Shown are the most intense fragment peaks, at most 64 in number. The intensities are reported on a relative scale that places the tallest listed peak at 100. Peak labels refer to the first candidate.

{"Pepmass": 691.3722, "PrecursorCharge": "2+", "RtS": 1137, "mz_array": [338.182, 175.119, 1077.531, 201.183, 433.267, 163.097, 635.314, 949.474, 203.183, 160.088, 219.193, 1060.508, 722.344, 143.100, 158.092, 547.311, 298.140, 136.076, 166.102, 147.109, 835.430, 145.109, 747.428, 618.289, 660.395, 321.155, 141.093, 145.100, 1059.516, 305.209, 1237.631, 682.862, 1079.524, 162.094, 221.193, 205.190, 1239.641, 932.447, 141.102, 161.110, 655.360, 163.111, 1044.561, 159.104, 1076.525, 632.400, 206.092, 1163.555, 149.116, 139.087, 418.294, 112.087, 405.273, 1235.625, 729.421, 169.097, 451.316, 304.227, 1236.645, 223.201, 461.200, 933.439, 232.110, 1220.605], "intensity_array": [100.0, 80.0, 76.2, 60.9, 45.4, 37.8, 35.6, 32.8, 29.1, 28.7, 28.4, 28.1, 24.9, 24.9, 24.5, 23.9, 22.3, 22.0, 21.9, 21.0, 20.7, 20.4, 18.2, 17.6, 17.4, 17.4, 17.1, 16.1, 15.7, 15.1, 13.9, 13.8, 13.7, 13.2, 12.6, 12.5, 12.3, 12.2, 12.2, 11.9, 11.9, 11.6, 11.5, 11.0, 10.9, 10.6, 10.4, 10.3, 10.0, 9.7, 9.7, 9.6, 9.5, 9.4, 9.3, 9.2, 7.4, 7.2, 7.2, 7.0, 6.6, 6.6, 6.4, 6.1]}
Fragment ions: y1 175.119, y2 338.182, y5 635.314, y6 722.344, y7 835.430, y8 949.474, b1 433.267, b2 547.311, b3 660.395, b4 747.428, b7 1044.561, y1-NH3 158.092, y2-NH3 321.155, y5-NH3 618.289, y8-NH3 932.447, b4-H2O 729.421, a1 405.273, a3 632.400, precursor-NH3^2 682.862, internal PA-CO 141.102, internal PA 169.097, internal PAE 298.140, internal PAEY 461.200, imm R-NH3 112.087, imm Y 136.076
Best match: [+304.2054]-QNLSPAEYR [firm]
PTMs: an iTRAQ 8-plex tag on the N-terminus
Elemental formula: C53[13C]7H96N17[15N]O19
Theoretical neutral mass: 1380.7304 Da
Mass error: -0.4 ppm
Share of listed intensity explained: 47%
Bond coverage: 6 of 8
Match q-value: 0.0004
Measured neutral mass: 1380.730 Da
Residues whose order the peaks leave open: P5-E7

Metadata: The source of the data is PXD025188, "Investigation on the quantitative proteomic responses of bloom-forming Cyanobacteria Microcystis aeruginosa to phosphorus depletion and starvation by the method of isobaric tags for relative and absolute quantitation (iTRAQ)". Sample species: Microcystis aeruginosa. The sample: strain: FACHB-905; material: cells; medium: BG-11 with varied phosphorus; time: 7 days; mixed conditions: phosphorus 5.4 mg/L (2 replicates), 0.054 mg/L (3 replicates), 0 mg/L (3 replicates); fraction: SCX fraction 5. Protease used: trypsin. Instrument: Q Exactive HF (fragmentation by HCD).